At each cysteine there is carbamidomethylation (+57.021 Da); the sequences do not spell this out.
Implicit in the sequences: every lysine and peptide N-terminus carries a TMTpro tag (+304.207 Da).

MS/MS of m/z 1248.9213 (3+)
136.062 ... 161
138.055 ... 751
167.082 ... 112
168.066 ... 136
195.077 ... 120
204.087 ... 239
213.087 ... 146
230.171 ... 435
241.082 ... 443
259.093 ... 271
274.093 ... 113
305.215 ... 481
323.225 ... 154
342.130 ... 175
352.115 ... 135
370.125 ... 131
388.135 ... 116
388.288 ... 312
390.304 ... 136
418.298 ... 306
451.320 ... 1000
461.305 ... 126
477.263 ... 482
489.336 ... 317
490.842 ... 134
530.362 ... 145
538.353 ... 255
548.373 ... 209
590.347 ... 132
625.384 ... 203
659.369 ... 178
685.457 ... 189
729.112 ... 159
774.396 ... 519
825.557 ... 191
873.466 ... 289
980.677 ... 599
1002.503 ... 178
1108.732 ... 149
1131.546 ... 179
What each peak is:
m/z 451.320: y1
m/z 980.677: y3
m/z 490.842: y3 2+
m/z 1108.732: y5
m/z 477.263: b2
m/z 590.347: b3
m/z 659.369: b4-H3PO4
m/z 774.396: b5-H3PO4
m/z 873.466: b6-H3PO4
m/z 1002.503: b7-H3PO4
m/z 1131.546: b8-H3PO4
m/z 370.125: int(EEE-H2O)
m/z 388.135: int(EEE)
m/z 305.215: cleaved tag
Candidate peptides:
* GDLS(+79.97)DVEEEEEEEMDVDEATGAPKK isolated at M+1: 0.90
Modified residues: phosphorylation on S4
Formula: C135[13C]21H251N30[15N]6O64PS
Share of listed intensity explained: 43%
Bonds covered: 5 of 24
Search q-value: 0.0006
Organism: Mus musculus
Measured neutral mass: 3743.742 Da (M+1 peak)
Order not shown by the fragments: G1-D2, S4-T20, G21-A22, P23-K24

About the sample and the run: Source organism: Mus musculus. Conditions of this sample: run type: fraction series; material: leukemia cells from xenograft; health: CRLF2-rearranged Ph-like B-cell acute lymphoblastic leukemia; treatment: ruxolitinib in vivo; extract: TiO2 phosphopeptide enrichment; mixed channels: ruxolitinib 0, 3, 7, 28, 56 days in two xenograft models; fraction: 11. Protease: trypsin. The peptide ions were fragmented by HCD; the mass spectrometer was Q Exactive HF.